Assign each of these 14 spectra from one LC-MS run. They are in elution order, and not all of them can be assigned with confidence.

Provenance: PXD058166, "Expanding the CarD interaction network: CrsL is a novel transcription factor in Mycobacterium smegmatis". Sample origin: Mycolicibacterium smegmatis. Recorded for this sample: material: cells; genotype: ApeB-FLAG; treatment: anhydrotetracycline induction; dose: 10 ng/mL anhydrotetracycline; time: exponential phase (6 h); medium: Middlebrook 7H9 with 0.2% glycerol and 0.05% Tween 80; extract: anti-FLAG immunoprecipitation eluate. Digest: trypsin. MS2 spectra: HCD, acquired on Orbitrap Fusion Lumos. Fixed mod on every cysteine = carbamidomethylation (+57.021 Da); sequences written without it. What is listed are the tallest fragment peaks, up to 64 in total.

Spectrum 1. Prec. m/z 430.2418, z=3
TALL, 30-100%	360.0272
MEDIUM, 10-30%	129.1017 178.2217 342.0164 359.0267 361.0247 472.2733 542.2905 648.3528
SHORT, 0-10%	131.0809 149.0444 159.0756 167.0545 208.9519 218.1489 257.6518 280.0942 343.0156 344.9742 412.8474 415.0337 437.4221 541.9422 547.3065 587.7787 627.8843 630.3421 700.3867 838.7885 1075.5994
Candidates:
- AGKADVVTDTIAK (confidence 0.90)
Interpreted peaks: y2 = 218.1489; y5 = 547.3065; y6 = 648.3528; b6 = 542.2905; y1-H2O = 129.1017; y6-H2O = 630.3421

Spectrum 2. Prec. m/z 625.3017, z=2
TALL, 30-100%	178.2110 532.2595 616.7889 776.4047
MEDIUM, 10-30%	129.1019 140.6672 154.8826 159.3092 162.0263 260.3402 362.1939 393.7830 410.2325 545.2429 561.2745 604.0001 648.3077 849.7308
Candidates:
- WSAEKSWAER (confidence 0.90)
Interpreted peaks: y4 = 561.2745; y5 = 648.3077; y6 = 776.4047; y9++ = 532.2595; precursor-NH3++ = 616.7889

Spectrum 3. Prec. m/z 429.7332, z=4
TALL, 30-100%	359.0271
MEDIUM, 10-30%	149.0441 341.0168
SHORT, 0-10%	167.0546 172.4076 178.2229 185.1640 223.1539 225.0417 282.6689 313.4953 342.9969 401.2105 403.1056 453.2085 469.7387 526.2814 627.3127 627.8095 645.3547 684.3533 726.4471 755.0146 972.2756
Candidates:
- VLHISDLHMRPNQR (confidence 0.90)
Interpreted peaks: y6++ = 401.2105; y7++ = 469.7387; y7+++ = 313.4953; y8++ = 526.2814; y10++ = 627.3127; a2 = 185.1640; y10++ 13C = 627.8095

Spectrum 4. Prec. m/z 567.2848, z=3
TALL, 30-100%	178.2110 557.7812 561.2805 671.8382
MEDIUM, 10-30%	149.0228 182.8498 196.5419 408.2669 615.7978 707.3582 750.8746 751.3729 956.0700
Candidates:
- QASALDIQREYYSR (confidence 0.90)
Interpreted peaks: y8++ = 557.7812; y10++ = 671.8382; y11++ = 707.3582; y12++ = 750.8746; precursor-H2O+++ = 561.2805; y12++ 13C = 751.3729

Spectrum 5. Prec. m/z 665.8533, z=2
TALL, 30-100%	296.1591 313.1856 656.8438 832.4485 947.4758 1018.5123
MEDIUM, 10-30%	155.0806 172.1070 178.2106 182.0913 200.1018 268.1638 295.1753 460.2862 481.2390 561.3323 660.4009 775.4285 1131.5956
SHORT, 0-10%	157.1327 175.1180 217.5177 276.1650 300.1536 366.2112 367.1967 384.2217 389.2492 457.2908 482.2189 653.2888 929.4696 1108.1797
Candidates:
- QALADGDVTALTR (confidence 0.99)
Interpreted peaks: y1 = 175.1180; y2 = 276.1650; y3 = 389.2492; y4 = 460.2862; y5 = 561.3323; y6 = 660.4009; y7 = 775.4285; y8 = 832.4485; y9 = 947.4758; y10 = 1018.5123; y11 = 1131.5956; b2 = 200.1018; b3 = 313.1856; b4 = 384.2217; y9-H2O = 929.4696; b2-H2O = 182.0913; b3-H2O = 295.1753; b3-NH3 = 296.1591; b4-H2O = 366.2112; b4-NH3 = 367.1967; b5-H2O = 481.2390; b5-NH3 = 482.2189; b7-H2O = 653.2888; a2 = 172.1070; precursor-H2O++ = 656.8438; internal LAD = 300.1536

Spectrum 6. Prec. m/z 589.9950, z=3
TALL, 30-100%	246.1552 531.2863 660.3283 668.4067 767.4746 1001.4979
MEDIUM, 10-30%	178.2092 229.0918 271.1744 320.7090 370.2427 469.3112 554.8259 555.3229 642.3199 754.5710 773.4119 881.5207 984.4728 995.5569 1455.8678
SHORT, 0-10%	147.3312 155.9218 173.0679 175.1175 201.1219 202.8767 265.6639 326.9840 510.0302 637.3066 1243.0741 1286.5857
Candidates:
- AGGLKQLVGGNLEGIDAR (confidence 0.99)
Interpreted peaks: y1 = 175.1175; y2 = 246.1552; y5 = 531.2863; y6 = 660.3283; y7 = 773.4119; y10 = 1001.4979; b6 = 555.3229; b7 = 668.4067; b8 = 767.4746; b10 = 881.5207; b11 = 995.5569; b12++ = 554.8259; y6-H2O = 642.3199; y10-NH3 = 984.4728; internal GGN = 229.0918; internal LKQ = 370.2427; internal KQLV = 469.3112

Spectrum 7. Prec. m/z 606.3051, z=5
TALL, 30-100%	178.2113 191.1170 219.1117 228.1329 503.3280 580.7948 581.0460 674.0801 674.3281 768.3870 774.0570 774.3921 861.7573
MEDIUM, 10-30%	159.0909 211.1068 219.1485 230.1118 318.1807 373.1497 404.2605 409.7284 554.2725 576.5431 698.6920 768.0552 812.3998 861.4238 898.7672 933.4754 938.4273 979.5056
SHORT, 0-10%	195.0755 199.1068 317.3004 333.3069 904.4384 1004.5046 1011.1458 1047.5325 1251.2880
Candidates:
- AFVQFDPEHTVARPLPDSSDWEVTRK (confidence 0.90)
Interpreted peaks: y3 = 404.2605; y4 = 503.3280; y6++ = 409.7284; y7 = 933.4754; y9++ = 554.2725; y18++ = 1047.5325; y18+++ = 698.6920; y20+++ = 774.0570; y21+++ = 812.3998; y22+++ = 861.4238; b2 = 219.1117; b3 = 318.1807; b18++ = 1004.5046; a2 = 191.1170; immonium W = 159.0909; y20+++ 13C = 774.3921; y22+++ 13C = 861.7573

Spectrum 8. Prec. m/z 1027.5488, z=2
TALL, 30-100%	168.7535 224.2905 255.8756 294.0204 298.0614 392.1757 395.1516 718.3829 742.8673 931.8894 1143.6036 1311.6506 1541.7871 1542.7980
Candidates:
- AVLTQPVDSPQSIPEVFAR (confidence 0.60)
- another sequence or form (confidence 0.40)
Interpreted peaks: y6 = 718.3829; y10 = 1143.6036; y14 = 1541.7871; y14 13C = 1542.7980

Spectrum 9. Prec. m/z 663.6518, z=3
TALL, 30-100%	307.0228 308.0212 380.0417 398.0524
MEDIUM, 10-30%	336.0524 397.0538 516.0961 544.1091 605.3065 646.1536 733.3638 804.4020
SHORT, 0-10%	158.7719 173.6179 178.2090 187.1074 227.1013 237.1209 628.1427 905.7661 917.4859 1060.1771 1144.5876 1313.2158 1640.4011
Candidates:
- DVEIQCTPELAQMEIGR (confidence 0.90)
Interpreted peaks: y5 = 605.3065; y6 = 733.3638; y7 = 804.4020; y8 = 917.4859; a2 = 187.1074

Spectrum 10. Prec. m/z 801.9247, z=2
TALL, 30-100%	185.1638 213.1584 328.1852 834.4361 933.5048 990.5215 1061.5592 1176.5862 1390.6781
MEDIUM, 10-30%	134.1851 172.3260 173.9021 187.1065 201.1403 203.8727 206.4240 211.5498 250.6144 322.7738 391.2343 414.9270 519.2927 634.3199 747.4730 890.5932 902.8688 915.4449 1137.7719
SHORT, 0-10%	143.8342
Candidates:
- LVDVDAGVSLDQLMK (confidence 0.99)
Interpreted peaks: y3 = 391.2343; y4 = 519.2927; y5 = 634.3199; y7 = 834.4361; y8 = 933.5048; y9 = 990.5215; y10 = 1061.5592; y11 = 1176.5862; y13 = 1390.6781; b2 = 213.1584; b3 = 328.1852; a2 = 185.1638; internal VS = 187.1065

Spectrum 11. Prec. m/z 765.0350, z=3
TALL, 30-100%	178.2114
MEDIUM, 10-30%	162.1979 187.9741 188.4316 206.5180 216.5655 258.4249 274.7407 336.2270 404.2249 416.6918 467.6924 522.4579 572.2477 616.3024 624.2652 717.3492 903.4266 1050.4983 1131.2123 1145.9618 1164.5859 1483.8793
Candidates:
- NSTFSAPDNPVIFWTPDTGAR (confidence 0.90)
Interpreted peaks: y4 = 404.2249; y6 = 616.3024; y7 = 717.3492; y8 = 903.4266; y9 = 1050.4983

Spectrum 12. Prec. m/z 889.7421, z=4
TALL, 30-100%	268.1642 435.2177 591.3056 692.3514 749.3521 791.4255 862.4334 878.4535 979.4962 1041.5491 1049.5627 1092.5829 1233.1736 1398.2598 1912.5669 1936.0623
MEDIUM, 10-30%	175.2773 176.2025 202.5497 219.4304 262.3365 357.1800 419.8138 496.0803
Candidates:
- QITVVGARENNLKEIDVAFPLGVLTSVTGVSGSGK (confidence 0.60)
- another sequence or form (confidence 0.40)
Interpreted peaks: y5 = 435.2177; y7 = 591.3056; y8 = 692.3514; y9 = 791.4255; y10 = 878.4535; y11 = 979.4962; y12 = 1092.5829; b19++ = 1049.5627; internal PLG = 268.1642

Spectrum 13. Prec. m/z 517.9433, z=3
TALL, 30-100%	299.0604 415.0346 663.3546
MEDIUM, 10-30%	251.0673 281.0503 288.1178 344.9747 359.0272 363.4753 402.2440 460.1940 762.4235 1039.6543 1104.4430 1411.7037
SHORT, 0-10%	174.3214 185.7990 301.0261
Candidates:
- TGEFLEIVNFNLR (confidence 0.90)
Interpreted peaks: y3 = 402.2440; y5 = 663.3546; y6 = 762.4235; b3 = 288.1178

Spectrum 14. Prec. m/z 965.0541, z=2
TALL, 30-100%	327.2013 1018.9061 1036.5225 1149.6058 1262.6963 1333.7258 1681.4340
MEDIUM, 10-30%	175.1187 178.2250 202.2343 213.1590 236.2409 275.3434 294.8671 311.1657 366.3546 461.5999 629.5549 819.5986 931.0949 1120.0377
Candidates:
- VLGGLGVAIISTSSGLLTDR (confidence 0.90)
Interpreted peaks: y1 = 175.1187; y10 = 1036.5225; y11 = 1149.6058; y12 = 1262.6963; y13 = 1333.7258; b2 = 213.1590; b4 = 327.2013